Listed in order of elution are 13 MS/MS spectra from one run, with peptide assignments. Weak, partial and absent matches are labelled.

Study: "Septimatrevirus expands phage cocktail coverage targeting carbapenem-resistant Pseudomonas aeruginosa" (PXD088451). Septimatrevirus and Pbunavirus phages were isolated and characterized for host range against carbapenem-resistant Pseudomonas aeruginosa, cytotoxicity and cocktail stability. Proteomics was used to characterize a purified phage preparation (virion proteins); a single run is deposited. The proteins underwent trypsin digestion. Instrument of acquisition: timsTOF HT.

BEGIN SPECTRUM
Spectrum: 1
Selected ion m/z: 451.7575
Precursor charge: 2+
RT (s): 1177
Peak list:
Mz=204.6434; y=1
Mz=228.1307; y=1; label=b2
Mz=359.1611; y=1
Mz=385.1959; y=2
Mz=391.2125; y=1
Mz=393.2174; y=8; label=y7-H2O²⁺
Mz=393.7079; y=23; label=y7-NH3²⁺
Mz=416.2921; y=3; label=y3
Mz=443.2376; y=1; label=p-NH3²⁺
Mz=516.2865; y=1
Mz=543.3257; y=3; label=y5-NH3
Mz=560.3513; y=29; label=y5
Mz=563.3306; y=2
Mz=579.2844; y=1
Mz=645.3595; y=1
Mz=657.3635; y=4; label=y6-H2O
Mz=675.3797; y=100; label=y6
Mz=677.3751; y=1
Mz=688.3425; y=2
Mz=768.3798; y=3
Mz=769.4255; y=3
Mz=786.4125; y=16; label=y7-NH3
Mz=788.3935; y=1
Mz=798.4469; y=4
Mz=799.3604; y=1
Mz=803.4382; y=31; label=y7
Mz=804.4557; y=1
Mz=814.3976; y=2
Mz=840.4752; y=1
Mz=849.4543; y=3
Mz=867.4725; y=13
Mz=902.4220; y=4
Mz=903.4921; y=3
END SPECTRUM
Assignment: VQDGSLKR - moderate
Precursor neutral mass: 901.500 Da

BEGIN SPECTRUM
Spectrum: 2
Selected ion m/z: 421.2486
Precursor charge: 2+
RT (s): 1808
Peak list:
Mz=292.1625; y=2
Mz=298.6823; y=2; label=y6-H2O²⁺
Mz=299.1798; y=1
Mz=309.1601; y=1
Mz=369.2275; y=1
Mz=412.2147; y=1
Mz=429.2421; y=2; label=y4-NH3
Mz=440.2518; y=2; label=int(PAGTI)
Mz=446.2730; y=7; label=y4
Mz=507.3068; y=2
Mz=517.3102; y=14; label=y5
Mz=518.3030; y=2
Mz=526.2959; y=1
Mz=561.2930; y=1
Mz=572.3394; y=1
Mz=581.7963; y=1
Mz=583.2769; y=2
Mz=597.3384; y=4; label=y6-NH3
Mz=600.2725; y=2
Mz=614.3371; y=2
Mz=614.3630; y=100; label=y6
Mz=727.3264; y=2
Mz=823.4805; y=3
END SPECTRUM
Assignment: QVPAGTIR - moderate
Precursor neutral mass: 840.483 Da

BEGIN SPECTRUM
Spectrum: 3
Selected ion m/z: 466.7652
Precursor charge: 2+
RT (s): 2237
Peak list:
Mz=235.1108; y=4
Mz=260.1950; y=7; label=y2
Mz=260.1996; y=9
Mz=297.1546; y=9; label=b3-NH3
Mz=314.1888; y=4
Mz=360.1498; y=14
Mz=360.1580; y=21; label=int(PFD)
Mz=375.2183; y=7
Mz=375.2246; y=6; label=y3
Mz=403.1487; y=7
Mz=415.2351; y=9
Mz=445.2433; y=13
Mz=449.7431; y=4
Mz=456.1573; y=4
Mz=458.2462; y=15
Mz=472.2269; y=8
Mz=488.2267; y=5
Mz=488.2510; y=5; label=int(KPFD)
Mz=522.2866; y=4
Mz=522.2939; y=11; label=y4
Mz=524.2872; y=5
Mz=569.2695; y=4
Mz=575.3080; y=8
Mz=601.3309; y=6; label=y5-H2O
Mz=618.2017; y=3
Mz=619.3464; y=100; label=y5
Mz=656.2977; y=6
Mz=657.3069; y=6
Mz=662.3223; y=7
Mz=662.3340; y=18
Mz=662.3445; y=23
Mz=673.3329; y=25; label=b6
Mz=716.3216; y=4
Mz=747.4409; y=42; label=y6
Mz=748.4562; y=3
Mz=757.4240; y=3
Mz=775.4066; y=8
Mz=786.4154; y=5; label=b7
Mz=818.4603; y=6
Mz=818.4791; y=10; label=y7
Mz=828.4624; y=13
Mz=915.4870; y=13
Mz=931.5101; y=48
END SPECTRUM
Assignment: NAKPFDLK - very strong
Mass error: +3.4 ppm; Backbone bonds with an ion: 7 of 7; Precursor neutral mass: 931.516 Da

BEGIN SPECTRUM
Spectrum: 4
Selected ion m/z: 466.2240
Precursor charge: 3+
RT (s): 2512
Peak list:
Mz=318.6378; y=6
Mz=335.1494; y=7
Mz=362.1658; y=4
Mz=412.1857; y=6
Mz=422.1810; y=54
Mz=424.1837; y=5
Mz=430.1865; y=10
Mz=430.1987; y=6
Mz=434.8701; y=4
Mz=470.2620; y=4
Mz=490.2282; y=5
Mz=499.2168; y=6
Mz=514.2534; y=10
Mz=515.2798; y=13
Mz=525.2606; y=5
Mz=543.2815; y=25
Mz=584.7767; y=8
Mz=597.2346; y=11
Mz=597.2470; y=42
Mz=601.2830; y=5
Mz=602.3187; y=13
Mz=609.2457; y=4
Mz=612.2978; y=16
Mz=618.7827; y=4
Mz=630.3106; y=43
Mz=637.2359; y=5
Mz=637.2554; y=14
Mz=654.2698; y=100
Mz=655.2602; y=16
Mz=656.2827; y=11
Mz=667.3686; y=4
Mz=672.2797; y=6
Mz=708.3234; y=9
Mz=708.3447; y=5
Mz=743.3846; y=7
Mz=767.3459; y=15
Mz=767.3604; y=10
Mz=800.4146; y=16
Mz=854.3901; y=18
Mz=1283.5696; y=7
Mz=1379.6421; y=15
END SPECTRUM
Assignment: no peptide assigned
Precursor neutral mass: 1395.650 Da

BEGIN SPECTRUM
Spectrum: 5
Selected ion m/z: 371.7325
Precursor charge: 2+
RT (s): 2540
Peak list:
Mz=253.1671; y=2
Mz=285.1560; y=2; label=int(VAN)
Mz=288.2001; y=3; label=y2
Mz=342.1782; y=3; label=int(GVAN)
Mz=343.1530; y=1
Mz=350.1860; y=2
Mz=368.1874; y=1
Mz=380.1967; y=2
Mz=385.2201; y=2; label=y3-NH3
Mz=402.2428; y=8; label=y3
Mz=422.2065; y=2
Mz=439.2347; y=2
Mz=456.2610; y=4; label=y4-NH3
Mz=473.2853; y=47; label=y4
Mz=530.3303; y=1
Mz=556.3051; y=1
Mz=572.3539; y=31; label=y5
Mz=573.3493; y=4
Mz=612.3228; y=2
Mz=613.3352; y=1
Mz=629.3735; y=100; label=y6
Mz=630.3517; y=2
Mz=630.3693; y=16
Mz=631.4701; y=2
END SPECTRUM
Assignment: LGVANIR - strong
Mass error: +1.0 ppm; Backbone bonds with an ion: 5 of 6; Precursor neutral mass: 741.450 Da

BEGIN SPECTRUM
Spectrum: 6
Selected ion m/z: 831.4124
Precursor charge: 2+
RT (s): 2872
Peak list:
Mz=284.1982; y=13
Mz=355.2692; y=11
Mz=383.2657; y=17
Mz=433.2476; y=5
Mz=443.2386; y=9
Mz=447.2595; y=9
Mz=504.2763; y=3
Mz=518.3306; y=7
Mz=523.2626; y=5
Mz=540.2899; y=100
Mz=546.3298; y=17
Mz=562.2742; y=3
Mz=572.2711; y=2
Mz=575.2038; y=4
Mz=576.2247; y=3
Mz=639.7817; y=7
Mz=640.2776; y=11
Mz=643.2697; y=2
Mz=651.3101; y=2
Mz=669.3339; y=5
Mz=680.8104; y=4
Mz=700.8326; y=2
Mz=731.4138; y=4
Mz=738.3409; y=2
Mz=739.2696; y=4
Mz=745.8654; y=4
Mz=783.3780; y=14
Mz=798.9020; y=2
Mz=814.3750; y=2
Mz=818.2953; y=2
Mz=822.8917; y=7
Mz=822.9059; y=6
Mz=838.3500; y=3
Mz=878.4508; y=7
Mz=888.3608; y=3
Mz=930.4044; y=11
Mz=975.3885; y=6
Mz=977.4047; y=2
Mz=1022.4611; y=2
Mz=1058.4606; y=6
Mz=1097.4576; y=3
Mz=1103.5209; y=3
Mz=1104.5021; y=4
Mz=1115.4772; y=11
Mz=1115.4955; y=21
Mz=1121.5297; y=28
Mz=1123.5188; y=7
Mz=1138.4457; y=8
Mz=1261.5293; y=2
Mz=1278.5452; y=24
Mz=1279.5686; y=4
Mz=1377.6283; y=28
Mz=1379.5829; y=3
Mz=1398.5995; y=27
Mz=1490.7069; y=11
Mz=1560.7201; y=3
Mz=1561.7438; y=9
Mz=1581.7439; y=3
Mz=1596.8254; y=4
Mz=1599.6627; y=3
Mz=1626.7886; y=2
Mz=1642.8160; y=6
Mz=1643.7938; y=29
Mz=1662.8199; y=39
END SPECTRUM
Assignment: none found
Precursor neutral mass: 1660.810 Da
Several fragments fit a peptide of similar m/z: VALVYGQM(ox)NEPPGNR/2 at m/z 830.91, with b3 284.1982, b4 383.2657, y4 443.2386, y5 540.2899, b5 546.3298, y6 669.3339, b7 731.4138, y7 783.3780, y8 930.4044, y10 1115.4955, b10 1121.5297, y11 1278.5452, y12 1377.6283, y13 1490.7069, y14 1561.7438

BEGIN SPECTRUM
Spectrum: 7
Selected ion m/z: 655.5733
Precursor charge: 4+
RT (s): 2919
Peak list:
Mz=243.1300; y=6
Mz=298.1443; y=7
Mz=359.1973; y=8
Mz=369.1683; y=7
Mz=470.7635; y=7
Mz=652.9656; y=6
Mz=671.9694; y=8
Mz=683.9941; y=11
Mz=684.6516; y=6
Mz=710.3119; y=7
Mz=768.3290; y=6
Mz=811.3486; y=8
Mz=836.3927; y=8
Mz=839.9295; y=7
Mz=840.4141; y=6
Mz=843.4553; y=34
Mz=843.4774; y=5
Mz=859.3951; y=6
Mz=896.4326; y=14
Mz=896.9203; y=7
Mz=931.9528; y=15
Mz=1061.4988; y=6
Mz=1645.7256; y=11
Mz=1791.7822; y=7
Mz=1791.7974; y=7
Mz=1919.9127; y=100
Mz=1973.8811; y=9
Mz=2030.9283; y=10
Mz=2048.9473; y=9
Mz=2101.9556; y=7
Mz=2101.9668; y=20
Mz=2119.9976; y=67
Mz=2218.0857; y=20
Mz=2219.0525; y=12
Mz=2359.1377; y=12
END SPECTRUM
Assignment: no confident match
Precursor neutral mass: 2618.264 Da

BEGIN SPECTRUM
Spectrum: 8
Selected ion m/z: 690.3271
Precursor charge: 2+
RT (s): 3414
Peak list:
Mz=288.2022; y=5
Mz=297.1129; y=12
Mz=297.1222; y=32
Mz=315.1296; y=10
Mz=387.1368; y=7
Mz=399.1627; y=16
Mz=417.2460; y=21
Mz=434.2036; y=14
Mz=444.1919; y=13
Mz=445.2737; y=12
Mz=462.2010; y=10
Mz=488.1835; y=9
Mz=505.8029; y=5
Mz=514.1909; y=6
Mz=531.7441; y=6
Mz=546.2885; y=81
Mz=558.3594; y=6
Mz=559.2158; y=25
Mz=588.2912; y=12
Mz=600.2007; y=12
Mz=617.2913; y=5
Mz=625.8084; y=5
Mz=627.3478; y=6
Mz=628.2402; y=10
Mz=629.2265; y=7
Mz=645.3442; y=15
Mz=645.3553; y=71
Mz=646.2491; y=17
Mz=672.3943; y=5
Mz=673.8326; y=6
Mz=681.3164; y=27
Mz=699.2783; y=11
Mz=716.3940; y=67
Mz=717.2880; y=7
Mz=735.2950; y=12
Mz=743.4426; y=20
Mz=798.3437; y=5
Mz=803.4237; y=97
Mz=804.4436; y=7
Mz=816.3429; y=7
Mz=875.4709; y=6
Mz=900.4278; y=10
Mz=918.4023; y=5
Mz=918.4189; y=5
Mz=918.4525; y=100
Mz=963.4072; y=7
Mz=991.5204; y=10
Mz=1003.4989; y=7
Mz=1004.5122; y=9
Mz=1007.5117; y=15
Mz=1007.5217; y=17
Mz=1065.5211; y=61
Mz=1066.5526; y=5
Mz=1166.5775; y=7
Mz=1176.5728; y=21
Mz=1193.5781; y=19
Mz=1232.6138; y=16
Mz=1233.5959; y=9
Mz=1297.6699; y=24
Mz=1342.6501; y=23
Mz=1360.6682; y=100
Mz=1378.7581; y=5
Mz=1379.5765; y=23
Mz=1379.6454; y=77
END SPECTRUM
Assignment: unassigned
Precursor neutral mass: 1378.640 Da

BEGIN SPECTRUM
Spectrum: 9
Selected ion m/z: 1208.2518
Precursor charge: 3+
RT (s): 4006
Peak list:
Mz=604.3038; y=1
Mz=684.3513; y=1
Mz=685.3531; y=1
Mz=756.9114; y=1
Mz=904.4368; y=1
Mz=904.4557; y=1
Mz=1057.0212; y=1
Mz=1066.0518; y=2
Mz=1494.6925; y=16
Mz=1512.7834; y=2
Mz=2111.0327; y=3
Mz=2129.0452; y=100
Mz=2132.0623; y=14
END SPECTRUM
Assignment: no peptide assigned
Precursor neutral mass: 3621.734 Da

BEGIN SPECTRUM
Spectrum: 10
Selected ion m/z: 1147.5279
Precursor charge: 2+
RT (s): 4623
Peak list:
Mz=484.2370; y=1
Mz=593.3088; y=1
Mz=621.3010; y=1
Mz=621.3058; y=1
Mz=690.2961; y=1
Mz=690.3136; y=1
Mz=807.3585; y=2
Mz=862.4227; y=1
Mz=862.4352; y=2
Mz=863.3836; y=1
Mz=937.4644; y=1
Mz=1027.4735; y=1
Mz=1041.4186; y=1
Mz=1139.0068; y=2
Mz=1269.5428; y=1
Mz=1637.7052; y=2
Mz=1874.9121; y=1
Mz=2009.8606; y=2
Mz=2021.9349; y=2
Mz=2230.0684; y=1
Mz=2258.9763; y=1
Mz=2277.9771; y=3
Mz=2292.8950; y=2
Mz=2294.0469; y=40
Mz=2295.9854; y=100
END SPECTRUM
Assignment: no reliable match
Precursor neutral mass: 2293.041 Da

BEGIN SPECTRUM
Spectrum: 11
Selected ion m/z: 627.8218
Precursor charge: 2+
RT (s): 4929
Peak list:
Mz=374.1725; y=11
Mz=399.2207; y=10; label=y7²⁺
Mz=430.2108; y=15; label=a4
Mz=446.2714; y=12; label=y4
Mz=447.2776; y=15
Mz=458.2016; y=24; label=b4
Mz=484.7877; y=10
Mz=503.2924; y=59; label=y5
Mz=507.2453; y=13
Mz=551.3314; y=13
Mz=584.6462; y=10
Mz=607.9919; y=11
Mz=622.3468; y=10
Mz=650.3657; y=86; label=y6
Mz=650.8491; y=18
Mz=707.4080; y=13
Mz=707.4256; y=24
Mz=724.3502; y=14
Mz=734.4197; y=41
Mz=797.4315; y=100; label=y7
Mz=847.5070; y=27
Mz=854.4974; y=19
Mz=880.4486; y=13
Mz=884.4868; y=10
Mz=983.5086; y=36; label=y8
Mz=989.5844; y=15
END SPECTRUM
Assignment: AAEWFFGGLTR - strong
Mass error: +7.8 ppm; Backbone bonds with an ion: 5 of 10; Precursor neutral mass: 1253.629 Da

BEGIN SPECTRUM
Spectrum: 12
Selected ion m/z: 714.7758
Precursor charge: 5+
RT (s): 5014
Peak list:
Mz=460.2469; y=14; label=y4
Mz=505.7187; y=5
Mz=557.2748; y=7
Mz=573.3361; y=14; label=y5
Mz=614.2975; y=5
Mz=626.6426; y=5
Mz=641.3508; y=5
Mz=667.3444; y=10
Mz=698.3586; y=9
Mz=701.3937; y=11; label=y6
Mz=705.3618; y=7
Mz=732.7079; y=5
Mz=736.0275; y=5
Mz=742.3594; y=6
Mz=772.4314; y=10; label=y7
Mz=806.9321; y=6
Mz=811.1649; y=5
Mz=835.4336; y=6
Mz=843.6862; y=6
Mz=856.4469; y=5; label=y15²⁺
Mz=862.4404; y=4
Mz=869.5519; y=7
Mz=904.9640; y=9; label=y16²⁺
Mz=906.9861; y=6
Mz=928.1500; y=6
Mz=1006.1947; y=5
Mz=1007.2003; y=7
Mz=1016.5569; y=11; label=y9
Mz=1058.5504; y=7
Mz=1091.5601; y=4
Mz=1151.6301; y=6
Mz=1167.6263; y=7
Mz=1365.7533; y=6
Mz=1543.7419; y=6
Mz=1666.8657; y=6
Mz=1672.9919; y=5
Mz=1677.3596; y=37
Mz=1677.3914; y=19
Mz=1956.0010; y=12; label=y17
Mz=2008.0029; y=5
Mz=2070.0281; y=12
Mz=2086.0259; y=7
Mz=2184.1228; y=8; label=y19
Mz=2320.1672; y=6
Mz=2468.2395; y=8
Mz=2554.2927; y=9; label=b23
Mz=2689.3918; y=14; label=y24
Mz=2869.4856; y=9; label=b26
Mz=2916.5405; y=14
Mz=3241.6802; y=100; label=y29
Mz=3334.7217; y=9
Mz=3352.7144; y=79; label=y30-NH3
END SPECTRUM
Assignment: TVQPETPKPGLTHIDFPSEQTHLMLAQLGIDR - strong
Mass error: +2.2 ppm; Backbone bonds with an ion: 11 of 31; Precursor neutral mass: 3568.843 Da

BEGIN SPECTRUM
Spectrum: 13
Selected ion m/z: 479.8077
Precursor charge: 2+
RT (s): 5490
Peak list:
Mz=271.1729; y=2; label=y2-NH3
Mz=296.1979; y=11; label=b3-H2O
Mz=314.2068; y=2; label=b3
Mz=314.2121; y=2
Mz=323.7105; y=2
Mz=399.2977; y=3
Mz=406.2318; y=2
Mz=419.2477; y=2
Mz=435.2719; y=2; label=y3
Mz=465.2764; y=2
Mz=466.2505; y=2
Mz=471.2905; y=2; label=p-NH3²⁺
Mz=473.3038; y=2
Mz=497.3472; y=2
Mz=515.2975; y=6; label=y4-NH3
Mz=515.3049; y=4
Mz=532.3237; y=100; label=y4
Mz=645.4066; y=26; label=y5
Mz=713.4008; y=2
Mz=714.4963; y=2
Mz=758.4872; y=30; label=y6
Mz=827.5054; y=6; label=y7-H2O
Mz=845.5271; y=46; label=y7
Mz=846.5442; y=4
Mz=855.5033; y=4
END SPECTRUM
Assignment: ISLLPFLR - strong
Mass error: -0.3 ppm; Backbone bonds with an ion: 5 of 7; Precursor neutral mass: 957.601 Da